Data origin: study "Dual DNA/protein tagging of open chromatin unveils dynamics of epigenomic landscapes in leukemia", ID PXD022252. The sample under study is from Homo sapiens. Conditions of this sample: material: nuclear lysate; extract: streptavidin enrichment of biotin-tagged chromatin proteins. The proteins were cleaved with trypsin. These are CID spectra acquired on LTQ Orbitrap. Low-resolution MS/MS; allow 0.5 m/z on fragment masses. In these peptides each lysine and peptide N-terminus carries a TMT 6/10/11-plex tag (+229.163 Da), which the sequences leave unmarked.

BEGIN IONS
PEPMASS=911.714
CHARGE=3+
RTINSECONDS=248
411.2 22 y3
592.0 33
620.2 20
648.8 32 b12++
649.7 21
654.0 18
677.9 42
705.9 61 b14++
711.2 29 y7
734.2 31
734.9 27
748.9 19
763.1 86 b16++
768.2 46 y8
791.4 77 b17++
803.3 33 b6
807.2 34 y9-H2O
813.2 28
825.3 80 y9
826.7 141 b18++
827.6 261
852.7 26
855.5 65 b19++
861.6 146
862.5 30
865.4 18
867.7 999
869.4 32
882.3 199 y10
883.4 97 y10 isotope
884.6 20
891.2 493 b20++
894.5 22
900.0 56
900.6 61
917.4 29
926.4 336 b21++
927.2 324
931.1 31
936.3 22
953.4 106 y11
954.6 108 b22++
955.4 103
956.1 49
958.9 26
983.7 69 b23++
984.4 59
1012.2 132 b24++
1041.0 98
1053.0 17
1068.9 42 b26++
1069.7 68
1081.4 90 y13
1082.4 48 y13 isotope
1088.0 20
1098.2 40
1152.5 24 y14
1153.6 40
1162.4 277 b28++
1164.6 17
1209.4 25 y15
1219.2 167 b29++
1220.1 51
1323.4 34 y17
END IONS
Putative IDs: {"TDNAGDQHGGGGGGGGGAGAAGGGGGGENYD": 0.99}
Mods: only the fixed ones | Elemental formula: C103[13C]4H158N37[15N]O47 | Bonds covered: 15 of 30 | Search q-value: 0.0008 | Observed mass: 2732.120 Da | Peptide ends: one end was not made by the enzyme | Order taken from the database: T1-D6, Q7-G12, G27-E28, Y30-D31